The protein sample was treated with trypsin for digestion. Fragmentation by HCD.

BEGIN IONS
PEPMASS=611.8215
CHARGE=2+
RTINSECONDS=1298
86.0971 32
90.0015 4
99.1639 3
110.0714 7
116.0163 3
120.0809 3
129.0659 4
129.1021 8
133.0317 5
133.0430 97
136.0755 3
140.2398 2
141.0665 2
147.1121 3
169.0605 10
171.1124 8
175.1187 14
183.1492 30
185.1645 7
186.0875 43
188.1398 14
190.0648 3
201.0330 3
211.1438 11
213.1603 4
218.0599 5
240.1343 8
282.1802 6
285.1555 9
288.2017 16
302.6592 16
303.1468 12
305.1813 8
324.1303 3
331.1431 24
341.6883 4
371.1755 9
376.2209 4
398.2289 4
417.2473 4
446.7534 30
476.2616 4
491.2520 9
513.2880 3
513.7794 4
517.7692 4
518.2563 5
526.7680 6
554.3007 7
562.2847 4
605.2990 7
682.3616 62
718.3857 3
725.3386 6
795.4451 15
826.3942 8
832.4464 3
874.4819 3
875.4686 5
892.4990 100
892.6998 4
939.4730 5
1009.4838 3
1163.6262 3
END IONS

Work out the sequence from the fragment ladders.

Precursor (2+) at m/z 611.8215: neutral mass 1221.628 Da.

y ladder from the C-terminus, baseline water + proton = 19.018:
y1 175.1187: +156.1009 = R
y2 288.2017: +113.0830 = L/I
y3 417.2473: +129.0456 = E
y4 554.3007: +137.0534 = H
y? 682.3616: +128.0609 = possibly Q, or A + G
y? 795.4451: +113.0835 = L/I
y? 892.4990: +97.0539 = P
How far from the last y ion to MH+? 330.14 = unidentified residues

b-ion series, N-terminus onward, starting at 1.007 (a proton):
b2 171.1124: +170.1051 = possibly A + V, or G + L/I
b3 331.1431: +160.0307 = C(+57.02)

Result: [170.1051]C(+57.02)PL[128.0609]HELR, incomplete where a mass is shown. Any L could be I.

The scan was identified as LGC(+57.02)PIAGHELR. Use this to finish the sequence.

170.1051: LG, 170.106 by calculation
128.0609: AG, 128.059 by calculation
Its calculated mass is 1221.629 Da, and the precursor gives 1221.628.

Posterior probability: 99%
Annotated peaks:
- 892.50: y8
- 133.04: immonium C(cam)
- 682.36: y6
- 86.10: immonium L/I
- 446.75: y8^2
- 183.15: PI-28 internal
- 331.14: b3
- 288.20: y2
- 795.45: y7
- 175.12: y1
- 303.15: a3
- 211.14: PI internal
- 371.18: C(+57.02)PI internal
- 171.11: b2
- 605.30: PIAGHE internal
- 554.30: y4
- 110.07: immonium H
- 526.77: y9^2
- 282.18: PIA internal
- 875.47: y8-17
- 518.26: y9-17^2
- 218.06: GC(+57.02) internal
- 341.69: y6^2
- 398.23: y7^2
- 129.07: AG internal
- 476.26: PIAGH internal
- 417.25: y3
- 190.06: GC(+57.02)-28 internal
- 324.13: GHE internal
- 874.48: y8-18
Looks chimeric with: GQVITYDAATGK (2+, m/z 612.32): y1 147.11, b2 186.09, b3 285.16, y3 305.18, y4 376.22, y6 562.28, y8 826.39, y9 939.47